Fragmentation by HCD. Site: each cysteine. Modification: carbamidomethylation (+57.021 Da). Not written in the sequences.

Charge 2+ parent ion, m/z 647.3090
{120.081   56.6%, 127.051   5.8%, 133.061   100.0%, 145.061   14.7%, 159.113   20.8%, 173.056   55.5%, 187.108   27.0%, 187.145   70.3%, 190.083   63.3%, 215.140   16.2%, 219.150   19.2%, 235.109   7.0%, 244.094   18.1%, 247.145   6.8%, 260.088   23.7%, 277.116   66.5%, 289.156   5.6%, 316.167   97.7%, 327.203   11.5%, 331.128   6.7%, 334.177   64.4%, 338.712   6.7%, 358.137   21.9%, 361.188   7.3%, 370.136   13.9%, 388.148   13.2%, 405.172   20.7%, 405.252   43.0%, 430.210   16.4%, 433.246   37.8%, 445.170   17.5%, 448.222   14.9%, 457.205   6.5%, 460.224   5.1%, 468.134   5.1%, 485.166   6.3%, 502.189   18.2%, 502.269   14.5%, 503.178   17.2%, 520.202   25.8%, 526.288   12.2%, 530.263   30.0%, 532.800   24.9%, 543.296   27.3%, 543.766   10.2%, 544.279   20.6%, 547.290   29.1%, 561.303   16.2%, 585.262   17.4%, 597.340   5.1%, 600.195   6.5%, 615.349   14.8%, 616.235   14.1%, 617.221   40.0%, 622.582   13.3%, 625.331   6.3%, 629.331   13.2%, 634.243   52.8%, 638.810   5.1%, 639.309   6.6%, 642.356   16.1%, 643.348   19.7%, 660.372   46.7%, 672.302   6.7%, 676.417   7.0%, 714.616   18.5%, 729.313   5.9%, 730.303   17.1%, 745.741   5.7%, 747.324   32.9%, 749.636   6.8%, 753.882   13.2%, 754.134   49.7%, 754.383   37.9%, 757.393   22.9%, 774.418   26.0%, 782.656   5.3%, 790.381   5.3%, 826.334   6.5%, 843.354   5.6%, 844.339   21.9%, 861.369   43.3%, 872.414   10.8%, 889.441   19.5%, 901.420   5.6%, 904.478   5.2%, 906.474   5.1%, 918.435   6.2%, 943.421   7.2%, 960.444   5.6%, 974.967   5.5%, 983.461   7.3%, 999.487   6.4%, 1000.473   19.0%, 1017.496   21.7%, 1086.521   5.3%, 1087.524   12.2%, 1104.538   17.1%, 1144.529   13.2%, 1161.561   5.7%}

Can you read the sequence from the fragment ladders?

With a charge of 2+, the precursor at m/z 647.3090 amounts to 1292.603 Da as a neutral molecule.

y ions read from the C-terminal end; the starting point is water plus a proton (19.018):
y1 133.061: +114.043 = N
y2 190.083: +57.022 = G
y3 277.116: +87.033 = S
y4 405.172: +128.056 = Q
y5 520.202: +115.030 = D
y6 634.243: +114.041 = N
y7 747.324: +113.081 = L/I
y8 861.369: +114.045 = N
y9 960.444: +99.075 = V
From the final y ion to the full peptide (MH+): 333.17 = a mass that would fit F + W

b series, reading in from the N-terminus, initial value a proton (1.007):
b2 187.108: +186.101 = a mass that would fit S + V
b3 334.177: +147.069 = F
b4 433.246: +99.069 = V
b5 547.290: +114.044 = N
b6 660.372: +113.082 = L/I
b7 774.418: +114.046 = N
b8 889.441: +115.023 = D
b9 1017.496: +128.055 = Q
b10 1104.538: +87.042 = S
b11 1161.561: +57.023 = G
From the last b ion up to MH+ less water: 114.04 = N

The steps fix [186.101]FVNLNDQSGN, where a mass stands for residues that they leave open. L is written for L/I.

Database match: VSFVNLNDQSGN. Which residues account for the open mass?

VS accounts for the 186.101 gap (calc. 186.100).
Total: 1292.600 Da calculated, 1292.603 Da from the precursor.

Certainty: confident, 99%
Assigned peaks: y1+ 133.06; y2+ 190.08; y3+ 277.12; y4+ 405.17; y5+ 520.20; y6+ 634.24; y7+ 747.32; y8+ 861.37; y9+ 960.44; b2+ 187.11; b3+ 334.18; b4+ 433.25; b5+ 547.29; b6+ 660.37; b7+ 774.42; b8+ 889.44; b9+ 1017.50; b10+ 1104.54; b11+ 1161.56; y2-NH3+ 173.06; y3-NH3+ 260.09; y4-NH3+ 388.15; y5-H2O+ 502.19; y5-NH3+ 503.18; y6-H2O+ 616.24; y6-NH3+ 617.22; y7-H2O+ 729.31; y7-NH3+ 730.30; y8-H2O+ 843.35; y8-NH3+ 844.34; y9-NH3+ 943.42; b3-H2O+ 316.17; b5-NH3+ 530.26; b6-H2O+ 642.36; b6-NH3+ 643.35; b7-NH3+ 757.39; b8-NH3+ 872.41; b9-H2O+ 999.49; b9-NH3+ 1000.47; b10-H2O+ 1086.52; b10-NH3+ 1087.52; b11-NH3+ 1144.53; a2+ 159.11; a4+ 405.25; SG-H2O internal 127.05; SG internal 145.06; FV-CO internal 219.15; SF internal 235.11; DQ internal 244.09; FV internal 247.15; VNL internal 327.20; DQS internal 331.13; NDQ internal 358.14; FVN internal 361.19; NDQS internal 445.17; SFVN internal 448.22; NLND internal 457.21; immonium F 120.08